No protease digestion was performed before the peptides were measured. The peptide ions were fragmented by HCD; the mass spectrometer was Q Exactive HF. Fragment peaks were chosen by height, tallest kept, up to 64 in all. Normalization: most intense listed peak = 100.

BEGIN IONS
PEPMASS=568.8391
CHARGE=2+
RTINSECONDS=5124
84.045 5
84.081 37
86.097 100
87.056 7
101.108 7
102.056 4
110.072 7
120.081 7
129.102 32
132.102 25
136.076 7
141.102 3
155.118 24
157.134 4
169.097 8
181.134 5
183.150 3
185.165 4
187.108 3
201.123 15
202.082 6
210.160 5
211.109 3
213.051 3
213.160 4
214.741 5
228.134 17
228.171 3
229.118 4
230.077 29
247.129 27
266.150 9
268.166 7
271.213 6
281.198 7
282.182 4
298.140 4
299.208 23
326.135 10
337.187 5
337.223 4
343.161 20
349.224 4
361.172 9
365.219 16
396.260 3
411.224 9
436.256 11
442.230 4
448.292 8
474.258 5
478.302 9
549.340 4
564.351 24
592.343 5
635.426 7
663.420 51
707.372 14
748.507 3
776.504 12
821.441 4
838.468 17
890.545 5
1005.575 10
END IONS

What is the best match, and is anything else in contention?
KVAPPAVLNDI
ID confidence: 0.99

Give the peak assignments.
132.10 -> y1; 247.13 -> y2; 361.17 -> y3; 474.26 -> y4; 838.47 -> y8; 228.17 -> b2; 299.21 -> b3; 396.26 -> b4; 564.35 -> b6; 663.42 -> b7; 776.50 -> b8; 890.55 -> b9; 1005.58 -> b10; 229.12 -> y2-H2O; 343.16 -> y3-H2O; 821.44 -> y8-NH3; 210.16 -> b2-H2O; 281.20 -> b3-H2O; 282.18 -> b3-NH3; 101.11 -> a1; 271.21 -> a3; 635.43 -> a7; 748.51 -> a8; 141.10 -> internal-AP-CO; 169.10 -> internal-AP; 185.17 -> internal-VL-CO; 202.08 -> internal-ND-CO; 213.16 -> internal-VL; 228.13 -> internal-LN; 230.08 -> internal-ND; 266.15 -> internal-APP; 268.17 -> internal-VAP; 337.19 -> internal-APPA; 365.22 -> internal-VAPP; 442.23 -> internal-VLND; 478.30 -> internal-PPAVL; 592.34 -> internal-PPAVLN; 84.08 -> Imm-K-NH3; 86.10 -> Imm-L/I; 87.06 -> Imm-N

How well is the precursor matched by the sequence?
Computed m/z 568.8373, giving +3.1 ppm error.

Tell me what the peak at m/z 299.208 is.
The annotation at m/z 299.208 is b3, which stands for the first 3 residues (KVA), charge 1+.